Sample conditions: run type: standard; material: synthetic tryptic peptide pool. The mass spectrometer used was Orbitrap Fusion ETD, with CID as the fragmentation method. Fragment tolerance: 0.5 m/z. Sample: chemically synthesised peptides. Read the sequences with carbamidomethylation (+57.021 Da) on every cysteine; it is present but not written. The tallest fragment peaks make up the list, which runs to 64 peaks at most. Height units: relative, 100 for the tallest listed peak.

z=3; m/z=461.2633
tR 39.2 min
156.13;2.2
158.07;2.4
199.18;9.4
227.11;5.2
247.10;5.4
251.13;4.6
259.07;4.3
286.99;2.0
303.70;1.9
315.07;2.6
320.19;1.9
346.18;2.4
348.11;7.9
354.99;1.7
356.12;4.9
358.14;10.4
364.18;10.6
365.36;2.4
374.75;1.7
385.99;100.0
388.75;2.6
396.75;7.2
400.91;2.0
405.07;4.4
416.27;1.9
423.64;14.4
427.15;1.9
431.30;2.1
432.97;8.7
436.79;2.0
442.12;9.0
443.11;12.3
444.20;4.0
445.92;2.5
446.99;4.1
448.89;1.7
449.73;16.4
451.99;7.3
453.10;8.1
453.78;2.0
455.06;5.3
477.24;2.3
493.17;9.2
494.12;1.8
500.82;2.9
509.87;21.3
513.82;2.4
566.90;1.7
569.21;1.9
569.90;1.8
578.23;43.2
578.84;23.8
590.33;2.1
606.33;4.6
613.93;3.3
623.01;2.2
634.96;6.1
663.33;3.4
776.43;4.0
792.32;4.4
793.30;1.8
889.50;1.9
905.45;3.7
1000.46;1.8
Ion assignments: 156.13 -> y1+, 199.18 -> a2+, 227.11 -> b2+, 247.10 -> y4++, 346.18 -> b3-H2O+, 356.12 -> y3+, 364.18 -> b3+, 365.36 -> b3+ isotope, 385.99 -> y9+++, 388.75 -> b6++, 396.75 -> y6++, 423.64 -> y10+++, 453.10 -> y7++, 477.24 -> b4+, 493.17 -> y4+, 494.12 -> y4+ isotope, 509.87 -> y8++, 513.82 -> b8++, 578.23 -> y9++, 590.33 -> b5+, 606.33 -> y5+, 613.93 -> b10++, 634.96 -> y10++, 776.43 -> b6+, 792.32 -> y6+, 793.30 -> y6+ isotope, 889.50 -> b7+, 905.45 -> y7+
Match: LLHLIWIHAEH (confidence 99%)
Mods: none | Elemental formula: C67H100N18O14 | Mass error: +1.0 ppm | Matched intensity: 63% | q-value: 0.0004 | Order not fixed by the main ion series: A9-E10